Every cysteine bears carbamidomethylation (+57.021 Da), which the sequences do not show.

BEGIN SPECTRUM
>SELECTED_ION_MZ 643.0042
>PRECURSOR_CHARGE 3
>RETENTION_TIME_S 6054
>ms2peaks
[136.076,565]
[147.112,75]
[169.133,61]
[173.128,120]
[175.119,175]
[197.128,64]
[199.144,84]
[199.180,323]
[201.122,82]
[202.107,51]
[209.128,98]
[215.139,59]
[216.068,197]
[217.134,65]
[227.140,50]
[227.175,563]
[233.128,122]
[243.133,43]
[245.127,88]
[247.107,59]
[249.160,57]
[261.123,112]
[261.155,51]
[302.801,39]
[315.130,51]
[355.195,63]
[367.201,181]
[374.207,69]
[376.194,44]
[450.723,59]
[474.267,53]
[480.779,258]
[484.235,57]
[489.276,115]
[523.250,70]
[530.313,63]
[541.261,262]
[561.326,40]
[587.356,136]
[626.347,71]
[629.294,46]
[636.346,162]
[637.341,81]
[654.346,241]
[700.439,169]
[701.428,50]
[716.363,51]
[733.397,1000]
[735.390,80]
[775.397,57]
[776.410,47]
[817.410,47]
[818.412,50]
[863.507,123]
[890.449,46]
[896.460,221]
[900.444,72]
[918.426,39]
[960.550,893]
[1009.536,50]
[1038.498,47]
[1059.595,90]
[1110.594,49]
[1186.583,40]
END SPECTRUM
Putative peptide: (+42.01)-LAQEGIYTLYPFINSR
Match confidence: high, 85%
Modifications: acetylation on the N-terminus
Monoisotopic mass: 1925.9887 Da
Cleavages seen: 13 of 15
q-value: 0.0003
From protein: RNA cytosine C(5)-methyltransferase NSUN2 (Nsun2, Q1HFZ0)
Residues: 602-617
Species: Mus musculus
Neutral mass: 1925.991 Da
Matched peaks: y1 = 175.119 | y3 = 376.194 | y4 = 489.276 | y5 = 636.346 | y6 = 733.397 | y6(2+) = 367.201 | y7 = 896.460 | y8 = 1009.536 | y9 = 1110.594 | y10(2+) = 637.341 | b2 = 227.140 | b3 = 355.195 | b4 = 484.235 | b5 = 541.261 | b6 = 654.346 | b7 = 817.410 | y2-NH3 = 245.127 | y6-NH3 = 716.363 | b2-H2O = 209.128 | b5-H2O = 523.250 | b8-H2O = 900.444 | a2 = 199.144 | a6 = 626.347 | internal TL-H2O = 197.128 | internal TL = 215.139 | internal YP-CO = 233.128 | internal YP = 261.123 | internal QEG = 315.130 | internal LYP = 374.207 | Imm-Y = 136.076

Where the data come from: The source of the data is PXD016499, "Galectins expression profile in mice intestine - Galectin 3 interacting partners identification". The sample analysed here came from Mus musculus. Sample conditions: strain: C57BL/6; material: jejunum enterocytes. Cleaved with trypsin. Peptide fragmentation: HCD.